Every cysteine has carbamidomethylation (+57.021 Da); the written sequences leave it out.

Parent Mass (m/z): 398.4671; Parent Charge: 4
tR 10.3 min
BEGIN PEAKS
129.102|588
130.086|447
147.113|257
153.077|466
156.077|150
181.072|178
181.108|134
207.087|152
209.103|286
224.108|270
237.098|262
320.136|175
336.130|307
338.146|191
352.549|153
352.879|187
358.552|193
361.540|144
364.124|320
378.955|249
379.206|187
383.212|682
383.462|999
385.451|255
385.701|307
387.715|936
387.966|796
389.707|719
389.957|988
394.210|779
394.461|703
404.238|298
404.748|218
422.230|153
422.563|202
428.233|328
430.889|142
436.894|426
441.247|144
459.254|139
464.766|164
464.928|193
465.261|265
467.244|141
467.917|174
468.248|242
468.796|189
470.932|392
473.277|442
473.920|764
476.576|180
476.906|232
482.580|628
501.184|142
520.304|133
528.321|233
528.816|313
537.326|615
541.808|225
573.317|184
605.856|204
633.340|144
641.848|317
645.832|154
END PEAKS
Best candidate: unassigned

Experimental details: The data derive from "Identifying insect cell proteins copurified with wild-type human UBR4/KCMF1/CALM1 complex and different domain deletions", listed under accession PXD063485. Biological source: Trichoplusia ni. Conditions of this sample: strain: High Five cells; material: purified recombinant human UBR4/KCMF1/CALM1 complex with copurified insect proteins; extract: HisTrap affinity and size-exclusion purification. Cleavage enzyme: trypsin. The mass spectrometer used was Orbitrap Exploris 480, with HCD as the fragmentation method.